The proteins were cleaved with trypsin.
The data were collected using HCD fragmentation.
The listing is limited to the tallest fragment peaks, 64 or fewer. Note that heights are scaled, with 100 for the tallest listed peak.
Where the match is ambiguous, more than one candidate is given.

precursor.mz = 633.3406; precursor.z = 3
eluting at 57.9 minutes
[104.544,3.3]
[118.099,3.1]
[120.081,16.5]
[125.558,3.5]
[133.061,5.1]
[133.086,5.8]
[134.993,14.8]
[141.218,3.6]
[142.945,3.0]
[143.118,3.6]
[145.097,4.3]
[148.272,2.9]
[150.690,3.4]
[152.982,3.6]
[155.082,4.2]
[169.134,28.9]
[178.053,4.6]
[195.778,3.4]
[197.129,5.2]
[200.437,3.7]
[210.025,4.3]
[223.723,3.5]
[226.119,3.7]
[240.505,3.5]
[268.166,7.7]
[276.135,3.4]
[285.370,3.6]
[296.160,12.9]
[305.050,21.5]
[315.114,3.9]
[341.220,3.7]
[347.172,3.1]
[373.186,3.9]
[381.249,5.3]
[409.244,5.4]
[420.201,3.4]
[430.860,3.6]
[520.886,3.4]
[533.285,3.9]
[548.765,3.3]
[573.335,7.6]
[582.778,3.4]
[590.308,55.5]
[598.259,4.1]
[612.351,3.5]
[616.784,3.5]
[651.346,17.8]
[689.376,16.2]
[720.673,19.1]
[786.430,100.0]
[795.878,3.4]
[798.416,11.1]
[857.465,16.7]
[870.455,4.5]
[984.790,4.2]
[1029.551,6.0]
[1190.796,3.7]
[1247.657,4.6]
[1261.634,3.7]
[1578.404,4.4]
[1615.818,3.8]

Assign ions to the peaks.
imm. F = 120.08, a2 = 155.08, PV-CO internal = 169.13, PV internal = 197.13, a3 = 268.17, QF internal = 276.14, b3 = 296.16, ILN internal = 341.22, QFA internal = 347.17, a4 = 381.25, b4 = 409.24, y3 = 420.20, y4 = 533.29, y5 = 590.31, b6 = 651.35, y6 = 689.38, y7 = 786.43, b7 = 798.42, y8 = 857.47, y10 = 1029.55, y12 = 1247.66

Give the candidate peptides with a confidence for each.
[Gln->pyro-Glu]-QAILNQFAATAPVGINMR
Estimated confidence: near certain
Not ruled out: -